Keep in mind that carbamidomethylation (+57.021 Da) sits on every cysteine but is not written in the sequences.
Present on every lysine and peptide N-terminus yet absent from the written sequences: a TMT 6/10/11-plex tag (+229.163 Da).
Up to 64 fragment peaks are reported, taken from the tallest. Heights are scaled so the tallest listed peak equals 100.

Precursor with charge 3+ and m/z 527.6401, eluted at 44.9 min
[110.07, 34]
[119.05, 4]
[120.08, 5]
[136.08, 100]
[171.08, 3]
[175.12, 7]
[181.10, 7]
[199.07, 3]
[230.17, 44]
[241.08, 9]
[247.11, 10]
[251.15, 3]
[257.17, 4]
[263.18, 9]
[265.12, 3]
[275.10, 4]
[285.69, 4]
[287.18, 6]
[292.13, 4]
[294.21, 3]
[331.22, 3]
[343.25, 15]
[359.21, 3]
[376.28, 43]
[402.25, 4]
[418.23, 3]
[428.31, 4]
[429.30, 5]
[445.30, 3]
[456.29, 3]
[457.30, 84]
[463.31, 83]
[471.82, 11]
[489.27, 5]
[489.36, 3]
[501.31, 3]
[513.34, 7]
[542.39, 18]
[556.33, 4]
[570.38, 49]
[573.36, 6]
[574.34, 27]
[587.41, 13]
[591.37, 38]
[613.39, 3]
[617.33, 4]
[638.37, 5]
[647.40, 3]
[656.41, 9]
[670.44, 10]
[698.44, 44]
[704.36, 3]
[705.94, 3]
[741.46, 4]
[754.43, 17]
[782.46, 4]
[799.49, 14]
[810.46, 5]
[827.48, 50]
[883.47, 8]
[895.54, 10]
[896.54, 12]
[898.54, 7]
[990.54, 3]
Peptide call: LNLQEYQSK (confidence 99%)
Modified residues: only the fixed ones
Molecular formula: C65[13C]8H119N15[15N]2O21
Calculated monoisotopic mass: 1579.8976 Da
Precursor error: +0.6 ppm
Share of listed intensity explained: 73%
Bond coverage: 8 of 8
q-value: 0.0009
Source protein: Succinate--CoA ligase [GDP-forming] subunit beta, mitochondrial (Suclg2, Q9Z2I8)
Measured neutral mass: 1579.898 Da
Stretches of unproven order: none
Fragment ions:
* 136.08 = immonium Y
* 230.17 = tag ion
* 287.18 = y(3)-H2O++
* 292.13 = internal-YQ
* 343.25 = b(1)+
* 376.28 = y(1)+
* 429.30 = a(2)+
* 445.30 = y(2)-H2O+
* 457.30 = b(2)+
* 463.31 = y(2)+
* 542.39 = a(3)+
* 570.38 = b(3)+
* 573.36 = y(3)-H2O+
* 574.34 = y(3)-NH3+
* 591.37 = y(3)+
* 670.44 = a(4)+
* 698.44 = b(4)+
* 754.43 = y(4)+
* 799.49 = a(5)+
* 810.46 = b(5)-NH3+
* 827.48 = b(5)+
* 883.47 = y(5)+
* 990.54 = b(6)+

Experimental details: The sample is from Mus musculus. The sample: strain: C57BL/6N; sex: male and female mixed in TMT set. The proteins had been digested by trypsin. Spectra from Orbitrap Exploris 240, fragmentation method HCD.